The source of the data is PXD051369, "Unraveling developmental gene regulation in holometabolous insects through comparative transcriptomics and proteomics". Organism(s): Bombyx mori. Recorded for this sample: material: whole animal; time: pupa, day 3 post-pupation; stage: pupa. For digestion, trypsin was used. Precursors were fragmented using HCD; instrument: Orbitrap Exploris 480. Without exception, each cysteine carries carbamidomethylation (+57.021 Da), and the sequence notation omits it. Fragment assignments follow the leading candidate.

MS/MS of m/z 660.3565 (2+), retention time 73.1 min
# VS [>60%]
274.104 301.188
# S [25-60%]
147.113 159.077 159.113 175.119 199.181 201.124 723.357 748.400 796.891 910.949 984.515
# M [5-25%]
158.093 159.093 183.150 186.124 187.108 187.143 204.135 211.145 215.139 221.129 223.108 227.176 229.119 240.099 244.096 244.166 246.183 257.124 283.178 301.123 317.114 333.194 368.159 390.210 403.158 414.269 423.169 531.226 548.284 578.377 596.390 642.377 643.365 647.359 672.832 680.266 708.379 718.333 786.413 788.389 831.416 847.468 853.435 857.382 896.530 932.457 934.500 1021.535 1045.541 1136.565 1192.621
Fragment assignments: 147.11 [y1] | 204.14 [y2] | 301.19 [y3] | 414.27 [y4] | 708.38 [y6] | 227.18 [b2] | 186.12 [y2-H2O] | 187.11 [y2-NH3] | 283.18 [y3-H2O] | 199.18 [a2] | 423.17 [internal QYM]
Proposed sequence: LLEQQYMIPGK (99%)
Modified residues: none
Molecular formula: C60H98N14O17S
Theoretical neutral mass: 1318.6955 Da
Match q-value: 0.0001
Measured neutral mass: 1318.698 Da
Stretches of unproven order: E3-Q5, Y6-M7